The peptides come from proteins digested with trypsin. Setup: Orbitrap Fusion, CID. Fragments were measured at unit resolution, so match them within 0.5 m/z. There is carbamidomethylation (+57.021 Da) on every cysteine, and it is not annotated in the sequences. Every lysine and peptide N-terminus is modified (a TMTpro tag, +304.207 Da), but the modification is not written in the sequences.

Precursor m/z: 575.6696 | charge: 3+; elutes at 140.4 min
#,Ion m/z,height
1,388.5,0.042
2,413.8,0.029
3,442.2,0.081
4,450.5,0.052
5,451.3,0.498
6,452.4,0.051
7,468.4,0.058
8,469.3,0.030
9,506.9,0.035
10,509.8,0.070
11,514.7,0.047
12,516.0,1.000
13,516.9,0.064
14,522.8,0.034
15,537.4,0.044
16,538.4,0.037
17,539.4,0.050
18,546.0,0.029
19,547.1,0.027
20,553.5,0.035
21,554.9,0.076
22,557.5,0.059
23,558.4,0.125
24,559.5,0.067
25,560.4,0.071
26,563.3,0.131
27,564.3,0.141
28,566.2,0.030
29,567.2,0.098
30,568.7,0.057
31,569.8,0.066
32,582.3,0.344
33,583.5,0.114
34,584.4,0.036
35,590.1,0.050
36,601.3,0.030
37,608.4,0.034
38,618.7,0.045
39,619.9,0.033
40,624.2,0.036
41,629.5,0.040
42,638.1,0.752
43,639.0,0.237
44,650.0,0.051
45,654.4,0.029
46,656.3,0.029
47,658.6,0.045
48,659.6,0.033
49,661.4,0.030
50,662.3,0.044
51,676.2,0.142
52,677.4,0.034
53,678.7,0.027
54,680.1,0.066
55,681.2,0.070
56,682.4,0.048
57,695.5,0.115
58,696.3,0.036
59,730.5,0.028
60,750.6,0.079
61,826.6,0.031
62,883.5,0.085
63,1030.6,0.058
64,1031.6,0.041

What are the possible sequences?
YSSAIGFLMK - 99%

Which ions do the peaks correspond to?
442.2: b6++ | 451.3: y1 | 452.4: y1 isotope | 468.4: b1 | 516.0: b7++ | 563.3: b8-H2O++ | 564.3: y2-H2O | 582.3: y2 | 583.5: y2 isotope | 638.1: b9++ | 695.5: y3 | 696.3: y3 isotope | 883.5: b6 | 1030.6: b7 | 1031.6: b7 isotope

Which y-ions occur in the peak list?
y1, y2 and y3.